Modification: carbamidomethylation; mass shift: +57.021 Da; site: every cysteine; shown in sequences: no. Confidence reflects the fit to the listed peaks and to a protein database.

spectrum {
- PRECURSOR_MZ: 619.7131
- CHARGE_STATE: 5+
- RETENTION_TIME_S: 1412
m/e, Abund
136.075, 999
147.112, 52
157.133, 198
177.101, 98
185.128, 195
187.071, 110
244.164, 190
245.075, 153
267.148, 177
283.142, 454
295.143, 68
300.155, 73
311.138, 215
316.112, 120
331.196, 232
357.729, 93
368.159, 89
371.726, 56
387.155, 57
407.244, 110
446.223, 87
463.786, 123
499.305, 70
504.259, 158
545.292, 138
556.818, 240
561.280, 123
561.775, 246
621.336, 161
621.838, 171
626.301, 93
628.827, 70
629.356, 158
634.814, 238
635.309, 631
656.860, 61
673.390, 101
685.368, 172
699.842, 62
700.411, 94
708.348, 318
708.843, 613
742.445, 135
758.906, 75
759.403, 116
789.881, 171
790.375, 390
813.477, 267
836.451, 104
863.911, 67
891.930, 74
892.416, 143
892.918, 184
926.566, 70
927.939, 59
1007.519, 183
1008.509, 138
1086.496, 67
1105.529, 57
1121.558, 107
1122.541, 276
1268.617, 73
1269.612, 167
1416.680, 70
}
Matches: no confident match
Observed mass: 3093.529 Da

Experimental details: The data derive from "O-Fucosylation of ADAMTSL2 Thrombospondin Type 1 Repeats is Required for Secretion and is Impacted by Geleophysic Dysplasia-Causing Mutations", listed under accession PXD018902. Material from Mus musculus was analysed. Proteins were cut into peptides with trypsin. The peptide ions were fragmented by HCD; the mass spectrometer was Q Exactive.